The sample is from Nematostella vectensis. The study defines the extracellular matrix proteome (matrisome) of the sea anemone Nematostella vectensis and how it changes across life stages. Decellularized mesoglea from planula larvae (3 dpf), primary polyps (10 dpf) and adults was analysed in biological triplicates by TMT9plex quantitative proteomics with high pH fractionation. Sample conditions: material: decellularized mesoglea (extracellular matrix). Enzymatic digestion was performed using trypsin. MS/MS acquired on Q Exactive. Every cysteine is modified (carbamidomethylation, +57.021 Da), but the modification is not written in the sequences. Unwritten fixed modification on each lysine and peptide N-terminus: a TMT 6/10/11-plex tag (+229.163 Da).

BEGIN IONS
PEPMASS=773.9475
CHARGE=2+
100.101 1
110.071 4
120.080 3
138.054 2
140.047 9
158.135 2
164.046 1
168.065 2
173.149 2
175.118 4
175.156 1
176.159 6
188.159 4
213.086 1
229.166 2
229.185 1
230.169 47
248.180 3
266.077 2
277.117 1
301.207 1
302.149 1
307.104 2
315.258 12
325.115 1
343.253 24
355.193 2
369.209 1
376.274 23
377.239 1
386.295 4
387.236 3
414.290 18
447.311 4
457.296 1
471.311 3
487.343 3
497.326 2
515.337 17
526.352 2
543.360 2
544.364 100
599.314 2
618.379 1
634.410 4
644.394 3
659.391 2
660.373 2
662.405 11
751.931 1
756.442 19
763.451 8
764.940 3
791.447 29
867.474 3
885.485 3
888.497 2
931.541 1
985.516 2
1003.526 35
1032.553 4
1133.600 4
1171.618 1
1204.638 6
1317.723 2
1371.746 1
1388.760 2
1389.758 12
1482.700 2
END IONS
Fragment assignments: y3 = 544.364 | tag ion = 230.169 | b7 = 1003.526 | b5 = 791.447 | b1 = 343.253 | y1 = 376.274 | y5 = 756.442 | b2 = 414.290 | b3 = 515.337 | a1 = 315.258 | b4 = 662.405 | a5 = 763.451 | y9 = 1204.638 | y8 = 1133.600 | a4 = 634.410 | y7 = 1032.553 | a2 = 386.295 | y2 = 447.311 | immonium F = 120.080 | b4-H2O = 644.394 | y6 = 885.485 | prec-H2O²⁺ = 764.940 | a3 = 487.343 | y6-H2O = 867.474 | b7-H2O = 985.516 | b3-H2O = 497.326 | y3-H2O = 526.352 | y4 = 659.391 | b6 = 888.497 | internal PD = 213.086 | b9 = 1171.618 | internal FE = 277.117
Best hit: LATFEPDPAK
Chance of being right: 99%
PTMs: only the fixed ones
Molecular formula: C66[13C]8H117N13[15N]2O20
Calculated monoisotopic mass: 1545.8808 Da
Error: -0.3 ppm
Matched intensity: 82%
Neutral mass: 1545.880 Da